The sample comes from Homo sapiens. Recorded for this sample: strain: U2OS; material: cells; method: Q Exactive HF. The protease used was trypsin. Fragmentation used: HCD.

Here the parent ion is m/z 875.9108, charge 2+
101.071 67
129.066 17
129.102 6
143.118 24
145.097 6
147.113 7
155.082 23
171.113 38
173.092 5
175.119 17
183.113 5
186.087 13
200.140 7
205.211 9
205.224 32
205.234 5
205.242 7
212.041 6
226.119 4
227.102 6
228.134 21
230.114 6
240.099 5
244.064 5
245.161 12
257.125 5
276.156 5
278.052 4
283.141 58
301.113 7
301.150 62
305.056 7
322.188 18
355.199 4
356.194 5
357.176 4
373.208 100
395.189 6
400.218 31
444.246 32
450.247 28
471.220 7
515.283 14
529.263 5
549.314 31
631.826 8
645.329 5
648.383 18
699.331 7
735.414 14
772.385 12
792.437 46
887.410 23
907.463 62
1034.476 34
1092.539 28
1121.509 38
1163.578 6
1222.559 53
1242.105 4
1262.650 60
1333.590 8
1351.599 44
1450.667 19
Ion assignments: y3 373.208 | imm Q 101.071 | b3 301.150 | b3-H2O 283.141 | y11 1222.559 | y12 1351.599 | y10 1121.509 | y9 1034.476 | y4 444.246 | b4 400.218 | b2-H2O 155.082 | y8 887.410 | internal QV 228.134 | y13 1450.667 | y5 515.283 | y7 772.385 | y12-H2O 1333.590 | y1 147.113 | internal QV-CO 200.140 | b7-H2O 699.331 | a2 145.097 | internal PE 227.102 | internal TQ 230.114 | y1-H2O 129.102 | y2 276.156 | b2 173.092 | b5 529.263 | y3-H2O 355.199 | internal QVE 357.176
Candidate peptides:
  ATQVETSFDQEAAPEK: 0.99
Modified residues: none; Molecular formula: C74H115N19O30; Monoisotopic mass: 1749.8057 Da; Precursor mass error: +0.8 ppm; Share of listed intensity explained: 56%; Bonds covered: 13 of 15; Source protein: Zinc finger and BTB domain-containing protein 5 (ZBTB5, O15062); Protein positions: 292-307; Precursor neutral mass: 1749.807 Da; Residues whose order the peaks leave open: A1-T2, Q10-E11